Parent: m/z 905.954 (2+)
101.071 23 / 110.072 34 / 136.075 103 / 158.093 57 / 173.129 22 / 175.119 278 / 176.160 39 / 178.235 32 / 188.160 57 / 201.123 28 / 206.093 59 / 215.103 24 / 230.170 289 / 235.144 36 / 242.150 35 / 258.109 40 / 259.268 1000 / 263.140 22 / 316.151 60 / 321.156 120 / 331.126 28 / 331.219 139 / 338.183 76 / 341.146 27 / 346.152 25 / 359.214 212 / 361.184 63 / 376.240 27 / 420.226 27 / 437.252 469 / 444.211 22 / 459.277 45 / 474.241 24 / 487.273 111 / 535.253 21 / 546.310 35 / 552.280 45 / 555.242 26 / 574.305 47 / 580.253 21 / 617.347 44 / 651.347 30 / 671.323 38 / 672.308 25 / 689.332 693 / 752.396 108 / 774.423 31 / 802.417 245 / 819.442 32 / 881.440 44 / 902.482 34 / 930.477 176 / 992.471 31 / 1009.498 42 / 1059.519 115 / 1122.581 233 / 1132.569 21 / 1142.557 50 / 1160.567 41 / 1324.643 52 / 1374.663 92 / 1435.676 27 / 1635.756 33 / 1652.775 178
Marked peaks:
175.119: y1
338.183: y2
437.252: y3
552.280: y4
651.347: y5
752.396: y6
881.440: y7
1009.498: y8
1122.581: y9
1324.643: y11
359.214: b1
487.273: b2
574.305: b3
689.332: b4
802.417: b5
930.477: b6
1059.519: b7
1160.567: b8
1374.663: b10
158.093: y1-NH3
321.156: y2-NH3
420.226: y3-NH3
535.253: y4-NH3
992.471: y8-NH3
1435.676: y12-NH3
671.323: b4-H2O
672.308: b4-NH3
1142.557: b8-H2O
331.219: a1
459.277: a2
546.310: a3
774.423: a5
902.482: a6
1132.569: a8
173.129: TV-CO internal
201.123: TV internal
215.103: VD internal
235.144: VY-CO internal
242.150: IQ internal
258.109: QE internal
263.140: VY internal
316.151: SDI internal
331.126: QSD internal
444.211: QSDI internal
101.071: imm. Q
136.075: imm. Y
230.170: intact tag
Best hit: [TMT6plex]-EQSDIQETVDVYR (prob. 0.99)
Share of listed intensity explained: 73%
Source protein: Peptide chain release factor 1 (prfA, P45872)
Residues: 37-49
Protein's organism: Bacillus subtilis
Observed mass: 1809.893 Da

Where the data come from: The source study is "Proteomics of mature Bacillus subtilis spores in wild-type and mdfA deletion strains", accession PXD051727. Organism(s): Bacillus subtilis PY79. Recorded for this sample: strain: PY79; material: mature spores; extract: high pH reversed-phase peptide fraction; fraction: 1. The digestion used trypsin. Spectra from Orbitrap Fusion.